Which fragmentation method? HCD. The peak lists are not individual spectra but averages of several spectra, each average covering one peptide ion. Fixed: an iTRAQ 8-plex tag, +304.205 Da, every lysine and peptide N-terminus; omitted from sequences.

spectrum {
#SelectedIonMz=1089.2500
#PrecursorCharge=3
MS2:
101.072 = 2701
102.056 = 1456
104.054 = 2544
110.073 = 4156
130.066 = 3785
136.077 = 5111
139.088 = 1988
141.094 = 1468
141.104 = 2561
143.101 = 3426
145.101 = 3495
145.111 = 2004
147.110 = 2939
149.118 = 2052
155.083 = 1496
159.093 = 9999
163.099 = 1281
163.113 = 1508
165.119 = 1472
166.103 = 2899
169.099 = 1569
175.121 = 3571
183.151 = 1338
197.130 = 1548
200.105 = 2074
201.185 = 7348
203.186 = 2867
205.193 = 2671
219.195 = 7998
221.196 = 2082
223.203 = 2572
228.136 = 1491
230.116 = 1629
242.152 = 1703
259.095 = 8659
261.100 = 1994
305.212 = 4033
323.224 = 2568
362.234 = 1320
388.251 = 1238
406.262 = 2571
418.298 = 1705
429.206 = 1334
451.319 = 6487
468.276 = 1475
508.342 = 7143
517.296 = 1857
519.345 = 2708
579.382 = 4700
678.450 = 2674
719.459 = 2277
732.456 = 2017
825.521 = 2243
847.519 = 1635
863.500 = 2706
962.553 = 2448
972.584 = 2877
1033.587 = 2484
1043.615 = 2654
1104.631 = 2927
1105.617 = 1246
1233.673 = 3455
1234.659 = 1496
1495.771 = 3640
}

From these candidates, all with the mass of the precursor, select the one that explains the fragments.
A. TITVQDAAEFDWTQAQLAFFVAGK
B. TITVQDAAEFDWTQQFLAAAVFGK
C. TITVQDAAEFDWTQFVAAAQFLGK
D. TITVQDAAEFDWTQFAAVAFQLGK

A

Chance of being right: 99%
Peaks accounted for:
* 101.072 = Q immonium
* 102.056 = E immonium
* 159.093 = W immonium
* 228.136 = VAG internal
* 305.212 = cleaved tag
* 406.262 = b1
* 429.206 = TQAQ internal
* 451.319 = y1
* 508.342 = y2
* 519.345 = b2
* 579.382 = y3
* 678.450 = y4
* 719.459 = b4
* 825.521 = y5
* 847.519 = b5
* 962.553 = b6
* 972.584 = y6
* 1033.587 = b7
* 1043.615 = y7
* 1104.631 = b8
* 1105.617 = b8 13C
* 1233.673 = b9
* 1234.659 = b9 13C
* 1495.771 = b11